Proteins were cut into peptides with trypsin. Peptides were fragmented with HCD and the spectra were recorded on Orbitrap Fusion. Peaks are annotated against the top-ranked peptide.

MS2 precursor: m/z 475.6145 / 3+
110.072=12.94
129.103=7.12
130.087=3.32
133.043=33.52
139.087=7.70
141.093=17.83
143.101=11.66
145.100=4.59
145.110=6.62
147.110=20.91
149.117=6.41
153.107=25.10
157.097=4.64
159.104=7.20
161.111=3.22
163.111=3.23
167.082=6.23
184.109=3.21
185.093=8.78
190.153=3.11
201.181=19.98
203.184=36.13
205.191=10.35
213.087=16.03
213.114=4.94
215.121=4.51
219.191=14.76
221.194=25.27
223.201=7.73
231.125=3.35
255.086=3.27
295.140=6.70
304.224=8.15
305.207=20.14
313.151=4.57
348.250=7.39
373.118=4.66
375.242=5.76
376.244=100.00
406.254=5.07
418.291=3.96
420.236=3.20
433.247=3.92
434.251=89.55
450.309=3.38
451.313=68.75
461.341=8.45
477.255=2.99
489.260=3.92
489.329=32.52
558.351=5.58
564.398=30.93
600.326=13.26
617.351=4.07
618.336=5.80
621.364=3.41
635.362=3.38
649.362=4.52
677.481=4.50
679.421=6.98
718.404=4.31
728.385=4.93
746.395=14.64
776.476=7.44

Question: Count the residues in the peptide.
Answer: Residue count: 7.

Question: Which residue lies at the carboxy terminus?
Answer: Lysine (K).

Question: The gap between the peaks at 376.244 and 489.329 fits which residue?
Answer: The peaks are 113.085 apart, matching leucine or isoleucine (L/I) with residue mass 113.084.

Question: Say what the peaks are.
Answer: 451.313 = y(1) +K[iTRAQ8plex] | 564.398 = y(2) +L | 679.421 = y(3) +D | 776.476 = y(4) +P | 376.244 = b(1) +[iTRAQ8plex]-A | 489.329 = b(2) +I | 649.362 = b(3) +C[Carbamidomethyl] | 348.250 = a(1) | 461.341 = a(2) | 621.364 = a(3) | 133.043 = C(cam) immonium | 305.207 = cleaved tag

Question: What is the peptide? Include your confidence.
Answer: [iTRAQ8plex]-AIC[Carbamidomethyl]PDLK[iTRAQ8plex]
Est. probability: 0.99